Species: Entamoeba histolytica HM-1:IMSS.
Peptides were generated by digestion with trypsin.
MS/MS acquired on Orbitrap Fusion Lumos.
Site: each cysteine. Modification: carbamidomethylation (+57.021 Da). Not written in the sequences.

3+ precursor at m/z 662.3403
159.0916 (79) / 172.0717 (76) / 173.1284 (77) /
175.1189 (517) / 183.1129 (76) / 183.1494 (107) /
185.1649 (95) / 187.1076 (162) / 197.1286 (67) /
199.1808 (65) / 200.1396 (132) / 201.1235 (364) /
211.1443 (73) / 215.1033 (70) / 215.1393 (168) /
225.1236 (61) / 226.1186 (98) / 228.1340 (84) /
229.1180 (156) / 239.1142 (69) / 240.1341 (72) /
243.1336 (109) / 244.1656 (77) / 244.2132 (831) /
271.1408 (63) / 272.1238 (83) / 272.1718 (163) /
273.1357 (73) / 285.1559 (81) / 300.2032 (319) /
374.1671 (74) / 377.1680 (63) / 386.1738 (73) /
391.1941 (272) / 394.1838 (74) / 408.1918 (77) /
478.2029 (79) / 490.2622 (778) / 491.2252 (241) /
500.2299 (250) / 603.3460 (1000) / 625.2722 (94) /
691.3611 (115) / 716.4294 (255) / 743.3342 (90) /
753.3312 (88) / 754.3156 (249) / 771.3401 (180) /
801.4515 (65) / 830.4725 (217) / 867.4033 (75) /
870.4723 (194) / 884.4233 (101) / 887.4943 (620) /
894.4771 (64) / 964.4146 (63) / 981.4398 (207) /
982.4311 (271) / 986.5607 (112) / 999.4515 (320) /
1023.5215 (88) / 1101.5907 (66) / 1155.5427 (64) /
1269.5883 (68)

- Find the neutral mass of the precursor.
  It comes to 1983.999 Da, via (m/z − 1.00728) × 3.

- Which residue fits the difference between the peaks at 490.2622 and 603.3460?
  Observed difference: 113.0838. Matching residue: leucine or isoleucine (L/I). Residue mass: 113.0841.

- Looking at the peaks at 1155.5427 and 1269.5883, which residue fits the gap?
  The gap amounts to 114.0456; the matching residue is asparagine (N) at residue mass 114.0429.

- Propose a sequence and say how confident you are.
  QQHTFELDVGNLLVTDR
Reliability: 99%

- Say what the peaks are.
  172.0717: internal-GN; 173.1284: internal-VT-CO; 175.1189: y1; 183.1129: internal-VT-H2O; 187.1076: internal-DV-CO; 200.1396: internal-NL-CO; 201.1235: internal-VT; 215.1033: internal-DV; 215.1393: internal-EL-CO; 225.1236: internal-EL-H2O; 228.1340: internal-NL; 229.1180: internal-LD; 239.1142: b2-H2O; 243.1336: internal-EL; 271.1408: internal-VGN; 272.1238: internal-DVG; 285.1559: internal-GNL; 374.1671: y3-NH3; 377.1680: b6-H2O++; 386.1738: b6++; 391.1941: y3; 394.1838: b3; 478.2029: b4-NH3; 490.2622: y4; 491.2252: b8-H2O++; 500.2299: b8++; 603.3460: y5; 625.2722: b5-NH3; 716.4294: y6; 753.3312: b6-H2O; 754.3156: b6-NH3; 771.3401: b6; 830.4725: y7; 867.4033: b7-NH3; 870.4723: y8-NH3; 884.4233: b7; 887.4943: y8; 981.4398: b8-H2O; 982.4311: b8-NH3; 986.5607: y9; 999.4515: b8; 1101.5907: y10; 1155.5427: b10; 1269.5883: b11

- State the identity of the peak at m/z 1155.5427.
  The peak at m/z 1155.5427 is b10: the first 10 residues (QQHTFELDVG), charge 1+.

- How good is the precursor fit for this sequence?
  Theoretical m/z = 662.3411, thus error = -1.2 ppm.